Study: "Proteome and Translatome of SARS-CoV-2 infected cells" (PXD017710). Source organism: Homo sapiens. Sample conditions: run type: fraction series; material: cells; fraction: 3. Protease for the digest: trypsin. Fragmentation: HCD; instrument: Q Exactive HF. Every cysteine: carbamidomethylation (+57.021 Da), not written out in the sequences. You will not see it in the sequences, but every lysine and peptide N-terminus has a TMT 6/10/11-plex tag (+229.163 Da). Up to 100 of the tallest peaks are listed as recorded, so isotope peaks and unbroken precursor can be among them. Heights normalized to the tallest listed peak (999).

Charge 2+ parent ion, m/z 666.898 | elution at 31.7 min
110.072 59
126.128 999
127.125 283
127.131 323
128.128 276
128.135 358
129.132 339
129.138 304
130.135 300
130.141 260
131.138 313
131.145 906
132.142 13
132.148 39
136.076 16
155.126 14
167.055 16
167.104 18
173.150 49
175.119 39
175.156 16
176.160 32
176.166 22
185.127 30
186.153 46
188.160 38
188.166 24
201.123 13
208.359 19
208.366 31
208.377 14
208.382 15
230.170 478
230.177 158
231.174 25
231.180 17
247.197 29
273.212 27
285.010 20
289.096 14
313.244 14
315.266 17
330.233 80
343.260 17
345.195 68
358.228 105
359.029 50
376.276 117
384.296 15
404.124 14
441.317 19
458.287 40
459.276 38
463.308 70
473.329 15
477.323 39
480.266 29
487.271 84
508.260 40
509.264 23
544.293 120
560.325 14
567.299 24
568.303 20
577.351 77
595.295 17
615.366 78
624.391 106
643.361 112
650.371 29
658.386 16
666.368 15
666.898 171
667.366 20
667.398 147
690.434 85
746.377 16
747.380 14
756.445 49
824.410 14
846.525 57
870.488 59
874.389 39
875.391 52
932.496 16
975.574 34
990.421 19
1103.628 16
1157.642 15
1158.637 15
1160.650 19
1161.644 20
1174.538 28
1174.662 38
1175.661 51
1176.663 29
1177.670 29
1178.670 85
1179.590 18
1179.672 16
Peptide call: QEGVLNSK (confidence 99%)
Modified residues: only the fixed ones; Formula: C52[13C]8H103N13[15N]2O18; Backbone bonds with an ion: 7 of 7; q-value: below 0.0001; Neutral mass: 1331.781 Da
Fragment assignments: tag reporter (126.128) | tag reporter (127.125) | tag reporter (127.131) | tag reporter (128.128) | tag reporter (128.135) | tag reporter (129.132) | tag reporter (129.138) | tag reporter (130.135) | tag reporter (130.141) | tag reporter (131.138) | tag reporter (131.145) | tag reporter isotope (132.142) | tag reporter isotope (132.148) | cleaved tag (230.170) | cleaved tag isotope (231.174) | a1 (330.233) | b1 (358.228) | y1 (376.276) | a2 (459.276) | y2 (463.308) | b2 (487.271) | b3 (544.293) | y3-NH3 (560.325) | y3 (577.351) | a4 (615.366) | b4 (643.361) | p-NH3++ (658.386) | p++ (666.898) | p++ isotope (667.398) | y4 (690.434) | b5 (756.445) | y6 (846.525) | b6 (870.488) | y7 (975.574)